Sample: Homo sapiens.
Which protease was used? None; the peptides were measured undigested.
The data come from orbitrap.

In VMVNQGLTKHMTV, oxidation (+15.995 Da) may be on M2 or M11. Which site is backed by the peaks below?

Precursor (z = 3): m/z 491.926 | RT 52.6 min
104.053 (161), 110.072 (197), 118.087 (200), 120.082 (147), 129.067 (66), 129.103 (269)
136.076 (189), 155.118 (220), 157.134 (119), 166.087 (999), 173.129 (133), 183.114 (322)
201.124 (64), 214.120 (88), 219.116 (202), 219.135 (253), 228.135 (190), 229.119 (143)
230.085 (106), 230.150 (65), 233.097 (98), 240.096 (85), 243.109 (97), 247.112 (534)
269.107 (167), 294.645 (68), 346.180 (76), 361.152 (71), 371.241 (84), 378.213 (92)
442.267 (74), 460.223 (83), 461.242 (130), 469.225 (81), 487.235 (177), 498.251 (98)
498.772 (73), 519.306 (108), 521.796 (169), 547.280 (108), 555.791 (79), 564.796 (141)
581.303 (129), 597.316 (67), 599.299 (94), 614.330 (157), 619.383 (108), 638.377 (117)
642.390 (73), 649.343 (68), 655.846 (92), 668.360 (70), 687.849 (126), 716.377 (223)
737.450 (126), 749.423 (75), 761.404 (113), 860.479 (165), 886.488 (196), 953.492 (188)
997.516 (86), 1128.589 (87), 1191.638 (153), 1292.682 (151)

There is a fit between b2 at 247.112, y6 at 716.377 and y8 at 886.488 and M2, and none between b2 at 247.112, y6 at 716.377 and y8 at 886.488 and M11. The modification sits at M2, so the peptide is VM(+15.99)VNQGLTKHMTV.

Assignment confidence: very high
Peak assignments: 104.053 (immonium M), 110.072 (immonium H), 118.087 (y1), 183.114 (b2-CH4SO), 201.124 (y2-H2O), 219.116 (a2), 219.135 (y2), 247.112 (b2), 346.180 (b3), 460.223 (b4), 469.225 (y4-H2O), 487.235 (y4), 498.251 (internal TKHM), 498.772 (y9-H2O(2+)), 555.791 (y10-H2O(2+)), 564.796 (y10(2+)), 581.303 (b6-CH4SO), 597.316 (y5-H2O), 614.330 (y11(2+)), 655.846 (y12-CH4SO(2+)), 687.849 (y12(2+)), 716.377 (y6), 886.488 (y8), 997.516 (y9-NH3), 1128.589 (y10), 1191.638 (b11-CH4SO), 1292.682 (b12-CH4SO)